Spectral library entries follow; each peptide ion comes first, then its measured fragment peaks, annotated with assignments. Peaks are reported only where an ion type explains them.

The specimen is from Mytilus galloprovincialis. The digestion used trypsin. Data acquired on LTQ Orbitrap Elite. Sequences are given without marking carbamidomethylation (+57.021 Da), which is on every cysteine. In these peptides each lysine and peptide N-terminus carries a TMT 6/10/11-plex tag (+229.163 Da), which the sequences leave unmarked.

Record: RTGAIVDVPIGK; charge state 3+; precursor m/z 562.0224
pic 230.170 intensité 17 [intact tag]
pic 376.276 intensité 9 [y_1]
pic 433.297 intensité 59 [y_2]
pic 471.780 intensité 3 [b_7^2]
pic 527.314 intensité 3 [b_3-17]
pic 546.381 intensité 45 [y_3]
pic 587.382 intensité 3 [a_4]
pic 598.351 intensité 17 [b_4-17]
pic 615.374 intensité 5 [b_4]
pic 643.433 intensité 73 [y_4]
pic 700.468 intensité 12 [a_5]
pic 711.435 intensité 8 [b_5-17]
pic 728.460 intensité 5 [b_5]
pic 924.541 intensité 4 [b_7-18]
pic 925.530 intensité 11 [b_7-17]
pic 942.556 intensité 100 [b_7]
pic 1013.623 intensité 4 [a_8]
pic 1041.617 intensité 3 [b_8]
pic 1123.693 intensité 5 [y_9-17]
Estimated confidence: 0.99

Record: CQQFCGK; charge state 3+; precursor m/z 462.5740
pic 101.070 intensité 9 [imm. Q]
pic 120.081 intensité 45 [imm. F]
pic 133.043 intensité 12 [imm. C(cam)]
pic 230.170 intensité 100 [intact tag]
pic 362.205 intensité 8 [a_1]
pic 376.275 intensité 52 [y_1]
pic 390.201 intensité 40 [b_1]
pic 433.296 intensité 42 [y_2]
pic 490.265 intensité 9 [a_2]
pic 518.259 intensité 32 [b_2]
pic 593.328 intensité 40 [y_3]
pic 618.324 intensité 10 [a_3]
pic 646.317 intensité 26 [b_3]
pic 740.396 intensité 7 [y_4]
Estimated confidence: 0.99

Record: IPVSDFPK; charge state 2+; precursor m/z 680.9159
pic 230.170 intensité 100 [intact tag]
pic 315.259 intensité 38 [a_1]
pic 343.254 intensité 29 [b_1]
pic 376.276 intensité 15 [y_1]
pic 399.186 intensité 5 [int PVSD]
pic 473.328 intensité 42 [y_2]
pic 546.251 intensité 3 [int PVSDF]
pic 620.396 intensité 21 [y_3]
pic 735.424 intensité 5 [y_4]
pic 741.435 intensité 8 [b_5]
pic 822.456 intensité 12 [y_5]
pic 888.495 intensité 3 [b_6]
pic 921.520 intensité 3 [y_6]
pic 1018.575 intensité 43 [y_7]
Estimated confidence: 0.99

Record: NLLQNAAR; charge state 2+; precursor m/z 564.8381
pic 101.071 intensité 8 [imm. Q]
pic 158.093 intensité 17 [y_1-17]
pic 175.119 intensité 53 [y_1]
pic 230.170 intensité 100 [intact tag]
pic 344.213 intensité 28 [b_1]
pic 429.302 intensité 9 [a_2]
pic 431.236 intensité 8 [y_4]
pic 457.298 intensité 52 [b_2]
pic 542.384 intensité 8 [a_3]
pic 559.292 intensité 12 [y_5]
pic 570.382 intensité 51 [b_3]
pic 672.379 intensité 18 [y_6]
pic 698.440 intensité 41 [b_4]
pic 785.469 intensité 72 [y_7]
pic 795.450 intensité 14 [b_5-17]
pic 812.481 intensité 29 [b_5]
pic 883.521 intensité 15 [b_6]
pic 1128.677 intensité 20 [parent]
Estimated confidence: 0.99

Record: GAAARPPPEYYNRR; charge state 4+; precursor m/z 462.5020
pic 112.087 intensité 39 [imm. R-17]
pic 136.076 intensité 100 [imm. Y]
pic 175.119 intensité 56 [y_1]
pic 230.170 intensité 46 [intact tag]
pic 328.706 intensité 10 [b_5^2]
pic 330.233 intensité 10 [a_2]
pic 358.228 intensité 33 [b_2]
pic 401.270 intensité 13 [a_3]
pic 428.237 intensité 22 [y_3-17]
pic 429.265 intensité 70 [b_3]
pic 500.303 intensité 44 [b_4]
pic 538.805 intensité 10 [b_9^2]
pic 591.300 intensité 40 [y_4-17]
pic 639.377 intensité 22 [b_5-17]
pic 754.361 intensité 24 [y_5-17]
pic 883.409 intensité 14 [y_6-17]
pic 980.460 intensité 31 [y_7-17]
pic 997.486 intensité 35 [y_7]
pic 1094.529 intensité 16 [y_8]
Estimated confidence: 0.99

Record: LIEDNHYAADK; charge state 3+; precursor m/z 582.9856
pic 102.055 intensité 3 [imm. E]
pic 110.071 intensité 100 [imm. H]
pic 136.076 intensité 17 [imm. Y]
pic 230.170 intensité 24 [intact tag]
pic 252.109 intensité 3 [int NH]
pic 343.254 intensité 14 [b_1]
pic 376.276 intensité 23 [y_1]
pic 428.341 intensité 3 [a_2]
pic 456.338 intensité 6 [b_2]
pic 491.302 intensité 8 [y_2]
pic 557.385 intensité 3 [a_3]
pic 562.339 intensité 19 [y_3]
pic 585.378 intensité 6 [b_3]
pic 633.377 intensité 47 [y_4]
pic 700.408 intensité 59 [b_4]
pic 786.454 intensité 17 [a_5]
pic 796.441 intensité 28 [y_5]
pic 814.451 intensité 85 [b_5]
pic 951.511 intensité 3 [b_6]
Estimated confidence: 0.99